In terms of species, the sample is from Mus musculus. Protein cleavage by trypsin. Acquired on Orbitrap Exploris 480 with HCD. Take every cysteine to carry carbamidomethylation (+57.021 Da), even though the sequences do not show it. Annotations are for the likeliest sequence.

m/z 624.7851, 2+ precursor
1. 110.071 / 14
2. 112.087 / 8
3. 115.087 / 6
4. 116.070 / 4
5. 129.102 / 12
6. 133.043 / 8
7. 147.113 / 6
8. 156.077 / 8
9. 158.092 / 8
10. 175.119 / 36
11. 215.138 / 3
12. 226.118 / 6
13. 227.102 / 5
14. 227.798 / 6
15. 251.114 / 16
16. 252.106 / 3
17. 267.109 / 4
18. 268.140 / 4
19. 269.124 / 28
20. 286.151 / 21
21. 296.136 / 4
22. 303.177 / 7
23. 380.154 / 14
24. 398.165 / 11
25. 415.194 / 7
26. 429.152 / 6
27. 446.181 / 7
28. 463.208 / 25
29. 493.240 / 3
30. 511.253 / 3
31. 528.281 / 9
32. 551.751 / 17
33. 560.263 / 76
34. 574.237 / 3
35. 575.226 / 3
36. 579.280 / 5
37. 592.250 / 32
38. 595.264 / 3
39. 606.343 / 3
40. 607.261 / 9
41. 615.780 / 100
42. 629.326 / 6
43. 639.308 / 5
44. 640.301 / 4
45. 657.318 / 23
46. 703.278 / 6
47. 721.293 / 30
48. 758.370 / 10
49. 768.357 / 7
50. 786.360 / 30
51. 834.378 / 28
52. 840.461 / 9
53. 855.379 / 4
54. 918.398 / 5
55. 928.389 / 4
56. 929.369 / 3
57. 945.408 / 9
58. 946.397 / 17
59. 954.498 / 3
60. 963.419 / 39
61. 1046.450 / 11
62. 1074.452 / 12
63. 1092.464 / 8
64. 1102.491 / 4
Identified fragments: {"y1 +R": 175.119, "y2 +Q": 303.177, "y3 +C": 463.208, "y4 +E": 592.250, "y5 +E": 721.293, "y6 +L": 834.378, "y7 +E": 963.419, "y8²⁺ +R": 560.263, "b2 +ER": 286.151, "b3 +E": 415.194, "b4 +L": 528.281, "b5 +E": 657.318, "b6 +E": 786.360, "b7 +C": 946.397, "b8 +Q": 1074.452, "y1-NH3": 158.092, "y3-NH3": 446.181, "y4-H2O": 574.237, "y4-NH3": 575.226, "y5-H2O": 703.278, "y7-H2O": 945.408, "y8-NH3": 1102.491, "y8-NH3²⁺": 551.751, "b2-H2O": 268.140, "b2-NH3": 269.124, "b3-NH3": 398.165, "b4-NH3": 511.253, "b5-H2O": 639.308, "b6-H2O": 768.357, "b7-H2O": 928.389, "b7-NH3": 929.369, "a5": 629.326, "a6": 758.370, "a7": 918.398, "a8": 1046.450, "p-H2O²⁺": 615.780, "imm. R-NH3": 112.087, "imm. C(cam)": 133.043}
Interpretation: ERELEECQR
ID confidence: confident
Modified residues: only the fixed ones
Chemical formula: C48H81N17O20S
Theoretical neutral mass: 1247.5564 Da
Intensity explained: 80%
Protein: E3 ubiquitin-protein ligase CHIP (Stub1, Q9WUD1)
Position in protein: 175-183
Taxon: Mus musculus